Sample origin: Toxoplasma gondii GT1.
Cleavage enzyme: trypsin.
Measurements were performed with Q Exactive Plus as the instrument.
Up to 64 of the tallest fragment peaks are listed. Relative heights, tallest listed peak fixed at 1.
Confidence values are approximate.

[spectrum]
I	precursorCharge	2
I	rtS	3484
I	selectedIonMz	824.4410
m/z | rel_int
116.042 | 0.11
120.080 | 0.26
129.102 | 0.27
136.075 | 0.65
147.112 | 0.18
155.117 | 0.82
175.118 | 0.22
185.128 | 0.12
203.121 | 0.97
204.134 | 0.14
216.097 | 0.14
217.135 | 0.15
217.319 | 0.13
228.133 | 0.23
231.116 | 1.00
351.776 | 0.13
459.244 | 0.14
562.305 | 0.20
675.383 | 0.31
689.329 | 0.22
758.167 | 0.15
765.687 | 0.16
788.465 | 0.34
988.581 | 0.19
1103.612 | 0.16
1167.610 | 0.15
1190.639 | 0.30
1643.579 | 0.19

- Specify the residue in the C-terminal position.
  The residue is lysine (K).

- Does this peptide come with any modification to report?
  No.

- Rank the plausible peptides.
  - VMLNSDSLLLNLMGK (confidence 0.99)

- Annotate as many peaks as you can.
  147.112 (y1) | 204.134 (y2) | 562.305 (y5) | 675.383 (y6) | 788.465 (y7) | 988.581 (y9) | 1103.612 (y10) | 1190.639 (y11) | 231.116 (b2) | 129.102 (y1-H2O) | 203.121 (a2) | 228.133 (internal LN)

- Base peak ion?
  The peak at m/z 231.116 is assigned to b2, which represents the first 2 residues (VM), charge 1+.

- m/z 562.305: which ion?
  Peak at m/z 562.305, assigned y5: the last 5 residues (NLMGK), charge 1+.